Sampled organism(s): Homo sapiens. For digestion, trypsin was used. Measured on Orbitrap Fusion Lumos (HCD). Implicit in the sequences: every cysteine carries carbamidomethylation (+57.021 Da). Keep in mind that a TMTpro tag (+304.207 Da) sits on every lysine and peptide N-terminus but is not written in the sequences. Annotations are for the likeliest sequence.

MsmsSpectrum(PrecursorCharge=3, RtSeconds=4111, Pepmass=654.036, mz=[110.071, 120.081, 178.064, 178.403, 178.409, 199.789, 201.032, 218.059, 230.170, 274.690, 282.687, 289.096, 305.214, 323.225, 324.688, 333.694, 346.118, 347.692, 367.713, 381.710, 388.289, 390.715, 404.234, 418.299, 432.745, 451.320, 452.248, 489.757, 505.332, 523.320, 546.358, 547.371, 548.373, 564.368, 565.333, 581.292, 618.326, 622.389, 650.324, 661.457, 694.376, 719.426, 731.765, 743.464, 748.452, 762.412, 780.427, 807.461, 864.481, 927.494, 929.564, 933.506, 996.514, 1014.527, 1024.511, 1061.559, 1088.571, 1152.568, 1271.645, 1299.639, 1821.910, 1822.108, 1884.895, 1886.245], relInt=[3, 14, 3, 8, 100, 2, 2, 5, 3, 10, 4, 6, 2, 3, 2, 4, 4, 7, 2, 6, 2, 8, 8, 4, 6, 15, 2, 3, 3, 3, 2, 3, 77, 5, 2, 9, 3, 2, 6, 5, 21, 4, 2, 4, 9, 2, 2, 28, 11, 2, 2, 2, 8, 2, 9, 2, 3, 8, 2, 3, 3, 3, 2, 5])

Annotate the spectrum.
  120.081 immonium F
  218.059 internal GC
  274.690 y2++
  289.096 internal CQ
  305.214 intact tag
  346.118 internal GCQ
  451.320 y1
  452.248 b1
  548.373 y2
  581.292 b2
  661.457 y3
  694.376 b3
  743.464 b4-CH4SO
  807.461 b4
  864.481 b5
  996.514 a6
  1024.511 b6
  1088.571 b7-CH4SO
  1152.568 b7
  1271.645 a8
  1299.639 b8

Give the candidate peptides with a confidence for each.
M(+15.99)ELLGCQFIPK
Estimated probability: 0.99
Runners-up: none in contention